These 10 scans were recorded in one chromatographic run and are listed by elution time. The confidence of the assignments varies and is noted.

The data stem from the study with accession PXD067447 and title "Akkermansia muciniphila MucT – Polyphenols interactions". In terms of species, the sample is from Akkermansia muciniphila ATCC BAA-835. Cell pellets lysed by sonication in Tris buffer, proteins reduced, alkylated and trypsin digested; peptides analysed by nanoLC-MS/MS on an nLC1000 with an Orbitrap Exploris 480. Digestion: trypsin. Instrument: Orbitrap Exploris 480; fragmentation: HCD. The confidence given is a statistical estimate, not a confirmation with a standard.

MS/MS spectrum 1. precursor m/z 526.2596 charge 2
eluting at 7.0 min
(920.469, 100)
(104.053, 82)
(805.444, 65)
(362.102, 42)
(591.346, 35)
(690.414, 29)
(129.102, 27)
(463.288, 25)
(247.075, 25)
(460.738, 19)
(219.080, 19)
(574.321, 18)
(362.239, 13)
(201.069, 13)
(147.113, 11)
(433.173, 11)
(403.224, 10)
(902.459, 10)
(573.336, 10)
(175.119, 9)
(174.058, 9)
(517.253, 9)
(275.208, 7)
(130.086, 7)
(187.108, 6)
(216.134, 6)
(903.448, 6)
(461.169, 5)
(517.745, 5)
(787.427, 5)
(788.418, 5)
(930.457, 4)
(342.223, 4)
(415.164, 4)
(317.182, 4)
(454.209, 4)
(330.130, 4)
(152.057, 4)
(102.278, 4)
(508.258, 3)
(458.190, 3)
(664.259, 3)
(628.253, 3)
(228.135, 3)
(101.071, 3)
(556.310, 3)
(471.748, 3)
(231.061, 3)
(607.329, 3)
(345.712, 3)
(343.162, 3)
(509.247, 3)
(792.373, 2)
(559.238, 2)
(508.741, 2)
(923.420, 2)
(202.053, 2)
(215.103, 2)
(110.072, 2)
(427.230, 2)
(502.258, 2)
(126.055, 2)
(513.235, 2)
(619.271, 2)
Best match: MDDVQTSKK (99%)
Matched peaks:
m/z 101.07: immonium Q
m/z 104.05: immonium M
m/z 129.10: y1-H2O
m/z 130.09: y1-NH3
m/z 147.11: y1
m/z 187.11: DV-CO internal
m/z 215.10: DV internal
m/z 216.13: SK internal
m/z 219.08: a2
m/z 228.14: VQ internal
m/z 231.06: DD internal
m/z 247.08: b2
m/z 275.21: y2
m/z 317.18: TSK internal
m/z 330.13: DDV internal
m/z 343.16: DVQ internal
m/z 345.71: y6²⁺
m/z 362.10: b3
m/z 362.24: y3
m/z 403.22: y7²⁺
m/z 433.17: a4
m/z 458.19: DDVQ internal
m/z 460.74: y8²⁺
m/z 461.17: b4
m/z 463.29: y4
m/z 517.25: parent-H2O²⁺
m/z 517.75: parent-NH3²⁺
m/z 573.34: y5-H2O
m/z 574.32: y5-NH3
m/z 591.35: y5
m/z 690.41: y6
m/z 787.43: y7-H2O
m/z 788.42: y7-NH3
m/z 805.44: y7
m/z 902.46: y8-H2O
m/z 903.45: y8-NH3
m/z 920.47: y8

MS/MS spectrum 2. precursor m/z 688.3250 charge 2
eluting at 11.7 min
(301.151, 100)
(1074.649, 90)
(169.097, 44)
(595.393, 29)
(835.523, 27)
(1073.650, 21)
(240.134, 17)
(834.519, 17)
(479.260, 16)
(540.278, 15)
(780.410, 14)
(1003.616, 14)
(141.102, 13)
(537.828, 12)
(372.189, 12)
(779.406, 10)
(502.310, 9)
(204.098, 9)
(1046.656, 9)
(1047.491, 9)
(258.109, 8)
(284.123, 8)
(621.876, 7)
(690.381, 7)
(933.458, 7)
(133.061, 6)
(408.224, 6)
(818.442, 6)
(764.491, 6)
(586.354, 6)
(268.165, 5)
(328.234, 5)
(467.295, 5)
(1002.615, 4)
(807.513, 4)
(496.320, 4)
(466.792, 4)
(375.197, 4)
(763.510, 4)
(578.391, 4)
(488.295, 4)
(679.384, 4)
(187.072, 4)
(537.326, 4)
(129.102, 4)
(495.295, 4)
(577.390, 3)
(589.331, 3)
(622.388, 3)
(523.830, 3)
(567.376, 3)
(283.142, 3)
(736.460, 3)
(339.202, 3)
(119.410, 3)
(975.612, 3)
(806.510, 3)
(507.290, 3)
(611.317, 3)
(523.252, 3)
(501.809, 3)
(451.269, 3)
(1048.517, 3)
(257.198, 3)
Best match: ADAANDQTTLAER (90%)
Matched peaks:
m/z 187.07: b2
m/z 258.11: b3
m/z 375.20: y3
m/z 589.33: y5
m/z 690.38: y6
m/z 818.44: y7
m/z 933.46: y8
m/z 1047.49: y9
Likely interfering peptide: KKAPAVPAAPAAPAN (2+, m/z 687.40): y1 133.06, y2 204.10, b2 257.20, y3 301.15, b3 328.23, y4 372.19, y6 540.28, b6 595.39, y7 611.32, y9 779.41, b9 834.52, b11 1002.62, b12 1073.65

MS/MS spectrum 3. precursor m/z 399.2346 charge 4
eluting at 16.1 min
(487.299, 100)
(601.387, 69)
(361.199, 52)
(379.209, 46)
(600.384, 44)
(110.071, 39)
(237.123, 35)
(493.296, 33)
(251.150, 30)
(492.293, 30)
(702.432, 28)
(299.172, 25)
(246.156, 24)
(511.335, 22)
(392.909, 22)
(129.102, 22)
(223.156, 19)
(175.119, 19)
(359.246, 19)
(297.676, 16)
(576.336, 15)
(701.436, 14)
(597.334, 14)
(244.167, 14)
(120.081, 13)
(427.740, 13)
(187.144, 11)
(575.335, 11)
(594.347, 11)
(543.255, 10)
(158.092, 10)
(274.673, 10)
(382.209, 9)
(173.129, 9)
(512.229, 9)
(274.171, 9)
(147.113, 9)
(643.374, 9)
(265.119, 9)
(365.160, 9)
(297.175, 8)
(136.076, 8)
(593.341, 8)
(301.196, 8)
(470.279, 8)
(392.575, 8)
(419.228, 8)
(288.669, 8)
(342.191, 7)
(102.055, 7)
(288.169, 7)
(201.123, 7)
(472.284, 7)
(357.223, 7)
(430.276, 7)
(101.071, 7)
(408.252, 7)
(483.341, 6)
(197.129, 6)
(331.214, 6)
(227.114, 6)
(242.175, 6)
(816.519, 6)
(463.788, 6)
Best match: TYTVKKGDTLGAIAR (90%)
Matched peaks:
m/z 136.08: immonium Y
m/z 158.09: y1-NH3
m/z 175.12: y1
m/z 237.12: a2
m/z 246.16: y2
m/z 265.12: b2
m/z 288.17: b5-H2O²⁺
m/z 359.25: y3
m/z 430.28: y4
m/z 470.28: y5-NH3
m/z 487.30: y5
m/z 492.29: y10-H2O²⁺
m/z 600.38: y6
m/z 701.44: y7

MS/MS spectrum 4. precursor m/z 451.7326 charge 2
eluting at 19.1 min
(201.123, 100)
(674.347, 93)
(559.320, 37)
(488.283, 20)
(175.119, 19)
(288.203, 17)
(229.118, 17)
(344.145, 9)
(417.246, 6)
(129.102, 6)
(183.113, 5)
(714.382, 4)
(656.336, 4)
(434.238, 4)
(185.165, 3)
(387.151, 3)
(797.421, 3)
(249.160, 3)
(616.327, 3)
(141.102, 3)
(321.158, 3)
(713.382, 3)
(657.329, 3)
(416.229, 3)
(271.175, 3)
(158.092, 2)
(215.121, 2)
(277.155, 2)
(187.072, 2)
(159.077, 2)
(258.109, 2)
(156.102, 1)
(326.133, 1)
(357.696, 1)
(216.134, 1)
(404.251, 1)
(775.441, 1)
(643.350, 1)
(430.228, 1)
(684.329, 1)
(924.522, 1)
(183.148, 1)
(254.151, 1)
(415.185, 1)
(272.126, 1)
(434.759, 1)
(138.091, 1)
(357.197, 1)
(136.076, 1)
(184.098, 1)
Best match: DLDAAEIR (99%)
Matched peaks:
m/z 158.09: y1-NH3
m/z 159.08: DA-CO internal
m/z 175.12: y1
m/z 187.07: DA internal
m/z 201.12: a2
m/z 229.12: b2
m/z 258.11: DAA internal
m/z 271.18: y2-NH3
m/z 272.13: AAE internal
m/z 288.20: y2
m/z 326.13: b3-H2O
m/z 344.15: b3
m/z 387.15: DAAE internal
m/z 415.19: b4
m/z 417.25: y3
m/z 488.28: y4
m/z 559.32: y5
m/z 656.34: y6-H2O
m/z 674.35: y6

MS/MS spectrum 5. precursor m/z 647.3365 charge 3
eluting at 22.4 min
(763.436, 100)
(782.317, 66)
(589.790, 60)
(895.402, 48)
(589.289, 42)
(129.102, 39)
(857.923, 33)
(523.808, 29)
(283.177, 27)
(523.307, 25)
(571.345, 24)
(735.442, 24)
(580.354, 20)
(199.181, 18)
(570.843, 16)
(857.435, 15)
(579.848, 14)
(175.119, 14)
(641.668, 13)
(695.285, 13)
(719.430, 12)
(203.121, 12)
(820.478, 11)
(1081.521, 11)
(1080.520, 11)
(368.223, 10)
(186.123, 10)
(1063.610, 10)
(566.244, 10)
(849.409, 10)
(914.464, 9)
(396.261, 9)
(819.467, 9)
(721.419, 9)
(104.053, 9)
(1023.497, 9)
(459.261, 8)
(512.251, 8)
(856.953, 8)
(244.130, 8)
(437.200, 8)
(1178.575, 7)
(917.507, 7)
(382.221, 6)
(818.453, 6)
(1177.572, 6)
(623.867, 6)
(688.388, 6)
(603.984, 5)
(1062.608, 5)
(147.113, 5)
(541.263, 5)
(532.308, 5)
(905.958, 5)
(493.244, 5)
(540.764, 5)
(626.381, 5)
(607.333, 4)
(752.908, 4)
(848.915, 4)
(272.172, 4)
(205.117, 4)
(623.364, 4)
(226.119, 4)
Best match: LIWRGHPGKLSEEMMR (99%)
Matched peaks:
m/z 104.05: immonium M
m/z 175.12: y1
m/z 186.12: GK internal
m/z 199.18: a2
m/z 283.18: PGK internal
m/z 382.22: b6²⁺
m/z 396.26: PGKL internal
m/z 437.20: y3
m/z 459.26: b8²⁺
m/z 512.25: y8²⁺
m/z 523.31: b9²⁺
m/z 523.81: b9²⁺ isotope
m/z 540.76: y9²⁺
m/z 541.26: y9²⁺ isotope
m/z 566.24: y4
m/z 570.84: b10-H2O²⁺
m/z 579.85: b10²⁺
m/z 580.35: b10²⁺ isotope
m/z 589.29: y10²⁺
m/z 589.79: y10²⁺ isotope
m/z 623.36: b11²⁺
m/z 623.87: b11²⁺ isotope
m/z 626.38: b5
m/z 641.67: parent-NH3³⁺
m/z 695.29: y5
m/z 735.44: a6
m/z 763.44: b6
m/z 782.32: y6
m/z 895.40: y7
m/z 917.51: b8
m/z 1023.50: y8
m/z 1080.52: y9
m/z 1081.52: y9 isotope
m/z 1177.57: y10
m/z 1178.58: y10 isotope

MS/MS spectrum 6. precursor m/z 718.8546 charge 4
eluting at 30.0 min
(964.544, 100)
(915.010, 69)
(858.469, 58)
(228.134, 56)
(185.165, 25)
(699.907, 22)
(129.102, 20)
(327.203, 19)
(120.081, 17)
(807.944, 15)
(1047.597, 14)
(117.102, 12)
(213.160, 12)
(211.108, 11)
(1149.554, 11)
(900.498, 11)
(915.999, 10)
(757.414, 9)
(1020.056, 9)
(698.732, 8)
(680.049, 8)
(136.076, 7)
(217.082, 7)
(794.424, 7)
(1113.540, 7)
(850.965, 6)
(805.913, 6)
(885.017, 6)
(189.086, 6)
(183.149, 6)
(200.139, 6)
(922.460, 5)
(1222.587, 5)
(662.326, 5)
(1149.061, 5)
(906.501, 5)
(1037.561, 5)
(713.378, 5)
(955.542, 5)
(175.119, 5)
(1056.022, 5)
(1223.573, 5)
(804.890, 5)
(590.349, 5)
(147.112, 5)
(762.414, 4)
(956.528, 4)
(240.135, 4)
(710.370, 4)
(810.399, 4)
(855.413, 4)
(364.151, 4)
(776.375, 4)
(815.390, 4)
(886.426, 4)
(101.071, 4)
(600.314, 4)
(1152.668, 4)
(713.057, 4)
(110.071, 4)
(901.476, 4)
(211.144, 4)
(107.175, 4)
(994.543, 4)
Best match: IVSEFADYEEDHSSLLGVDTKDFKK (90%)
Matched peaks:
m/z 110.07: immonium H
m/z 120.08: immonium F
m/z 129.10: y1-H2O
m/z 136.08: immonium Y
m/z 147.11: y1
m/z 185.17: a2
m/z 213.16: b2
m/z 815.39: y21³⁺
m/z 1037.56: y9
m/z 1056.02: y18²⁺
m/z 1113.54: y19²⁺
m/z 1149.06: y20²⁺
m/z 1149.55: y20²⁺ isotope
m/z 1222.59: y21²⁺

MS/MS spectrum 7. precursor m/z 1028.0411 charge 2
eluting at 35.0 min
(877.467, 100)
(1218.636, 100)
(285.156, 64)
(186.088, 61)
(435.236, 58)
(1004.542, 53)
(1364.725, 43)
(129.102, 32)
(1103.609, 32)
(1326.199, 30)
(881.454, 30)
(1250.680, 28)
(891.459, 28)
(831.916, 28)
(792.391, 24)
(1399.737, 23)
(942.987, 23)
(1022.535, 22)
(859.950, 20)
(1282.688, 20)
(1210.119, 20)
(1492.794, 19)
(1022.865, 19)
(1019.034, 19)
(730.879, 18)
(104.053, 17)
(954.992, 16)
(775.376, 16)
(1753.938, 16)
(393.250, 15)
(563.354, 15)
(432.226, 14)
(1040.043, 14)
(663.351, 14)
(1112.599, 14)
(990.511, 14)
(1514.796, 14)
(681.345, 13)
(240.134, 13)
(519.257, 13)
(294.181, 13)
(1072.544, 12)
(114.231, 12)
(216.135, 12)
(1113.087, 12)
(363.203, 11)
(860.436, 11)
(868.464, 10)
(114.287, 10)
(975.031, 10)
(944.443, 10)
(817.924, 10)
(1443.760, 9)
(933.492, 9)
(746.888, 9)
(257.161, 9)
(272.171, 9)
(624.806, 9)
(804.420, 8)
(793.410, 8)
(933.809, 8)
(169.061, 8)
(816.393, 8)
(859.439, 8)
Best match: GLMPAAAEESLREHGIVFK (99%)
Matched peaks:
m/z 104.05: immonium M
m/z 129.10: y1-H2O
m/z 240.13: PAA internal
m/z 294.18: y2
m/z 393.25: y3
m/z 563.35: y5
m/z 775.38: b15²⁺
m/z 793.41: y14²⁺
m/z 831.92: b16²⁺
m/z 868.46: y16-H2O²⁺
m/z 877.47: y16²⁺
m/z 881.45: b17²⁺
m/z 942.99: y17²⁺
m/z 954.99: b18²⁺
m/z 990.51: y18-H2O²⁺
m/z 1019.03: parent-H2O²⁺
m/z 1443.76: y12
m/z 1514.80: y13
m/z 1753.94: y16
Likely interfering peptide: ANVFSKPDFQKEAQKNFVLVELDYPR (3+, m/z 1028.21): b2 186.09, y2 272.17, b3 285.16, b4 432.23, y3 435.24, b5 519.26, y5 663.35, y6 792.39, y7 891.46, y8 1004.54, y9 1103.61, y10 1250.68, y11 1364.73

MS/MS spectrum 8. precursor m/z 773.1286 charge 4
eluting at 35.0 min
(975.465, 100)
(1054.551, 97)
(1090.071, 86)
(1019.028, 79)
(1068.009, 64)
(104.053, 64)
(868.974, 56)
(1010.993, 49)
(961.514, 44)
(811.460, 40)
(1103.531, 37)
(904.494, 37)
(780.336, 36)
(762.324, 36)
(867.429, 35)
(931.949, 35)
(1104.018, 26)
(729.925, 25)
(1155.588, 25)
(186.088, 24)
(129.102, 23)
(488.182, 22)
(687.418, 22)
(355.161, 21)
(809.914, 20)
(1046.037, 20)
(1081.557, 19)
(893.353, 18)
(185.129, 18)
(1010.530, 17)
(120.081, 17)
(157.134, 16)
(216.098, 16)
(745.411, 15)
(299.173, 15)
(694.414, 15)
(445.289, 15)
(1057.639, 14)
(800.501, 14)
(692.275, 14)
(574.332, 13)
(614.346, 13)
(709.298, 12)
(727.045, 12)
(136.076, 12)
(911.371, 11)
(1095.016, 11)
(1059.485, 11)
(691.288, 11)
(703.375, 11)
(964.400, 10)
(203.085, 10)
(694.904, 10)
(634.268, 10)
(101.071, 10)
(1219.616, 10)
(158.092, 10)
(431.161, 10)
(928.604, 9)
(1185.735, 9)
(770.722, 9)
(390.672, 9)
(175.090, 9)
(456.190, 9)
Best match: QSTMGFGAMAADNADYAAMKEKILEAARK (99%)
Matched peaks:
m/z 101.07: a1
m/z 104.05: immonium M
m/z 120.08: immonium F
m/z 129.10: y1-H2O
m/z 136.08: immonium Y
m/z 158.09: NA-CO internal
m/z 175.09: AM-CO internal
m/z 186.09: NA internal
m/z 203.09: AM internal
m/z 216.10: b2
m/z 431.16: b4-NH3
m/z 445.29: y4
m/z 488.18: b5-NH3
m/z 574.33: y5
m/z 634.27: b6-H2O
m/z 687.42: y6
m/z 691.29: b7-H2O
m/z 692.28: b7-NH3
m/z 694.41: y12²⁺
m/z 709.30: b7
m/z 727.05: y20³⁺
m/z 729.93: y13²⁺
m/z 762.32: b8-H2O
m/z 770.72: y21³⁺
m/z 780.34: b8
m/z 800.50: y7
m/z 811.46: y14²⁺
m/z 868.97: y15²⁺
m/z 904.49: y16²⁺
m/z 911.37: b9
m/z 928.60: y8
m/z 961.51: y17²⁺
m/z 964.40: b10-H2O
m/z 1019.03: y18²⁺
m/z 1046.04: y19-NH3²⁺
m/z 1054.55: y19²⁺
m/z 1057.64: y9
m/z 1081.56: y20-NH3²⁺
m/z 1090.07: y20²⁺
m/z 1155.59: y21²⁺
m/z 1185.74: y10
m/z 1219.62: y23²⁺

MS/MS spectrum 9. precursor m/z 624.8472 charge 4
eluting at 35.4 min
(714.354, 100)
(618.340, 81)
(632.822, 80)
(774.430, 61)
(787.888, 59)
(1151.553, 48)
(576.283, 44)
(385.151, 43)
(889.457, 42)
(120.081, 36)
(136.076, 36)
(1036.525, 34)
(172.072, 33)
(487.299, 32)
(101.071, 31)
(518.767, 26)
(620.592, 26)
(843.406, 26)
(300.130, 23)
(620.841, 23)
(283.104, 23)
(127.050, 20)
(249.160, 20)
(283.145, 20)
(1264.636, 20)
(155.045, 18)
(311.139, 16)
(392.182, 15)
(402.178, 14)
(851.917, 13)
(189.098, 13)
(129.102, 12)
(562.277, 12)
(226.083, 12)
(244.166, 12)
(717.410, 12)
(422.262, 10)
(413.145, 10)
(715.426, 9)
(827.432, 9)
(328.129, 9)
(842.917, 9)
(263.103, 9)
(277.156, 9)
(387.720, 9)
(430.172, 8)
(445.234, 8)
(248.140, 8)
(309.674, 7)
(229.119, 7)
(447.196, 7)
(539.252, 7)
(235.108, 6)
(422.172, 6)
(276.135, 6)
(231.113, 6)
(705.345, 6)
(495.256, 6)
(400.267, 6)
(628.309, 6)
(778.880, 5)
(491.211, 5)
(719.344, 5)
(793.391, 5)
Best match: NREIDRHFPVFIEVVNRLSR (60%) / none of these (40%)
Matched peaks:
m/z 120.08: immonium F
m/z 248.14: b4-H2O²⁺
m/z 422.26: y7²⁺
m/z 620.59: parent-NH3⁴⁺
m/z 620.84: parent-NH3⁴⁺ isotope
m/z 628.31: b5
m/z 632.82: b10²⁺
m/z 827.43: b13²⁺
m/z 1264.64: b10
Likely interfering peptide: GNQFYLDFDGVMSRPK (3+, m/z 625.30): b2 172.07, y2 244.17, b3 300.13, y3 400.27, b4 447.20, y4 487.30, y5 618.34, y6 717.41, y7 774.43, y8 889.46, y9 1036.53, y10 1151.55

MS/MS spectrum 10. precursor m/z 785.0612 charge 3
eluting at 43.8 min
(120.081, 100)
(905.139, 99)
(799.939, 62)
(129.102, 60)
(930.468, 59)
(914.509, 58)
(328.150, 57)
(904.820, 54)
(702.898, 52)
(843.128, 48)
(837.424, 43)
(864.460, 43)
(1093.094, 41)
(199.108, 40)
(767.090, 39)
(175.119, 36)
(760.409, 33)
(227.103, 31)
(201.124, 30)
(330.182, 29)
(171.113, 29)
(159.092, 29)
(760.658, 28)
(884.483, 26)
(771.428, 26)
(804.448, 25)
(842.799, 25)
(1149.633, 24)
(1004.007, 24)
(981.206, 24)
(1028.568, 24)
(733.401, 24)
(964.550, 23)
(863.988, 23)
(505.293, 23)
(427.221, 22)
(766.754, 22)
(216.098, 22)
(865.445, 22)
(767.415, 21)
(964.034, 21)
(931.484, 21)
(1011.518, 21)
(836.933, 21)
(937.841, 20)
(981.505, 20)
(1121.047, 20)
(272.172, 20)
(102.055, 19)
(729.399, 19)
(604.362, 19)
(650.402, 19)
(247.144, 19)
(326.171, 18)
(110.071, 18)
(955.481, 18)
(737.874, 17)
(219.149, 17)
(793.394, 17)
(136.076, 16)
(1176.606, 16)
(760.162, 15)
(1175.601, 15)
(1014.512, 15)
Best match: LSFFWAQGKNYFMEVAKMR (90%)
Matched peaks:
m/z 102.06: immonium E
m/z 120.08: immonium F
m/z 136.08: immonium Y
m/z 159.09: immonium W
m/z 175.12: y1
m/z 201.12: b2
m/z 330.18: b3-H2O
m/z 505.29: y4
m/z 604.36: y5
m/z 733.40: y6
m/z 836.93: y14²⁺
m/z 864.46: y7
m/z 1011.52: y8